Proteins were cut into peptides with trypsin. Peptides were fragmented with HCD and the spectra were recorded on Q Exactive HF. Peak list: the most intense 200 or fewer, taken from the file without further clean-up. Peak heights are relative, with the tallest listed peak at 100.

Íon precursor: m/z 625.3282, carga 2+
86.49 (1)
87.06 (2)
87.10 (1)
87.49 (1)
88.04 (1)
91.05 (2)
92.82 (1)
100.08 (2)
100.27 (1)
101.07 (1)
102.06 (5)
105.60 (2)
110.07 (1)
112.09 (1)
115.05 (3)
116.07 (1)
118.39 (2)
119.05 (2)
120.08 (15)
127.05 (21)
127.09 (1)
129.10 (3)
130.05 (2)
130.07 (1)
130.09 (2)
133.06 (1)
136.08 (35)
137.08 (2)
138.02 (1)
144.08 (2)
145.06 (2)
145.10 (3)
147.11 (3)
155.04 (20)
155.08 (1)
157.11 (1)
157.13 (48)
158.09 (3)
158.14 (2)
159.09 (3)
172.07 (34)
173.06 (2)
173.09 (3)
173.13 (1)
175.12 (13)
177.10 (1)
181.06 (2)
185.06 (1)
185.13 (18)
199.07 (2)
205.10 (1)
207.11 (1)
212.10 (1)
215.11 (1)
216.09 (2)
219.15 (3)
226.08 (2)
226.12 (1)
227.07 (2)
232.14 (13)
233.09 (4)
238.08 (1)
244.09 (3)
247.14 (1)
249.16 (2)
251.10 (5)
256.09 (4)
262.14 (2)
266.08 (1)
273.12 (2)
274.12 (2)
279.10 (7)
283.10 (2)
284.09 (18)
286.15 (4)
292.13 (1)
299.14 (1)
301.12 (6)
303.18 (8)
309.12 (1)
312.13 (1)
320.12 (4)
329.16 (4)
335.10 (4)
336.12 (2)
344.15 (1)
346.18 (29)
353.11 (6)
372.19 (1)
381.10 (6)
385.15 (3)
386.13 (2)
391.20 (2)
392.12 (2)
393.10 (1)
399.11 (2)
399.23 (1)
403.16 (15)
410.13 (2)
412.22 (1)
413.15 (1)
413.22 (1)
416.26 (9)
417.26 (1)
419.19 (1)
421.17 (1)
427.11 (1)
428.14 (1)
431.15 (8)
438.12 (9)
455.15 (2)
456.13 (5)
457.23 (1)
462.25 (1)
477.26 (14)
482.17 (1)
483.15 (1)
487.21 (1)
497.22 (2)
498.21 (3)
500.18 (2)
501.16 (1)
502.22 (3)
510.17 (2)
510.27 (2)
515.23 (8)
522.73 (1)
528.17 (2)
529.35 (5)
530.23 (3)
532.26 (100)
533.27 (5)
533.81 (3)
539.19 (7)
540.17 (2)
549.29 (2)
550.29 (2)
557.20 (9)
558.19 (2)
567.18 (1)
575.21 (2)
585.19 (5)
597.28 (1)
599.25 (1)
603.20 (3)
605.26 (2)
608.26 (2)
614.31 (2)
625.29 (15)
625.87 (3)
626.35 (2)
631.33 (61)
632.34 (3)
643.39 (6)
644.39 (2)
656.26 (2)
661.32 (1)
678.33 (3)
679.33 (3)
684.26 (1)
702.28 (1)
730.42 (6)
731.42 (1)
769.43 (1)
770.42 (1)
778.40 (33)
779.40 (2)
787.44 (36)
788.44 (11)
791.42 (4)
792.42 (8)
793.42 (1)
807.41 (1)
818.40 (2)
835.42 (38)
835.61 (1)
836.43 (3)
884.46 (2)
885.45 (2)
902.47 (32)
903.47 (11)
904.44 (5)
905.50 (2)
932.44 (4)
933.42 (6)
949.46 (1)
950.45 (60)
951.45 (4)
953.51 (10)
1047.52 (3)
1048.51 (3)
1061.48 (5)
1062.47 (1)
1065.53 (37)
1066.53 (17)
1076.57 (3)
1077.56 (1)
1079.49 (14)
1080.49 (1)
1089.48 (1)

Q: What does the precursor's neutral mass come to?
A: (m/z − 1.00728) × 2 = 1248.642 Da.

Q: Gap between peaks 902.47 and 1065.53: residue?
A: The gap amounts to 163.06; the matching residue is tyrosine (Y) at residue mass 163.06.

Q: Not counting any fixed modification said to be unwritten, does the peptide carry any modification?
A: Nope.

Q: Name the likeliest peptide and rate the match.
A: AIYDGSNLIQR
Match confidence: almost certain, 99%

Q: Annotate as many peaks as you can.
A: 175.12 = y1+ +R, 303.18 = y2+ +Q, 416.26 = y3+ +I, 529.35 = y4+ +L, 643.39 = y5+ +N, 730.42 = y6+ +S, 787.44 = y7+ +G, 902.47 = y8+ +D, 1065.53 = y9+ +Y, 185.13 = b2+ +AI, 157.11 = y1-H2O+, 158.09 = y1-NH3+, 286.15 = y2-NH3+, 399.23 = y3-NH3+, 769.43 = y7-H2O+, 770.42 = y7-NH3+, 884.46 = y8-H2O+, 1047.52 = y9-H2O+, 502.22 = b5-H2O+, 157.13 = a2+, 336.12 = int(YDG), 372.19 = int(GSNL), 87.06 = immonium N, 88.04 = immonium D, 101.07 = immonium Q, 112.09 = immonium R-NH3, 136.08 = immonium Y, 137.08 = immonium Y 13C, 158.14 = a2+ 13C, 417.26 = y3+ 13C, 644.39 = y5+ 13C, 731.42 = y6+ 13C, 788.44 = y7+ 13C, 903.47 = y8+ 13C, 1066.53 = y9+ 13C
Likely also present: GNENGFVWNGR, 2+, precursor 625.29. Ions: 172.07 = b2+, 232.14 = y2+, 301.12 = b3+, 346.18 = y3+, 532.26 = y4+, 631.33 = y5+, 778.40 = y6+, 835.42 = y7+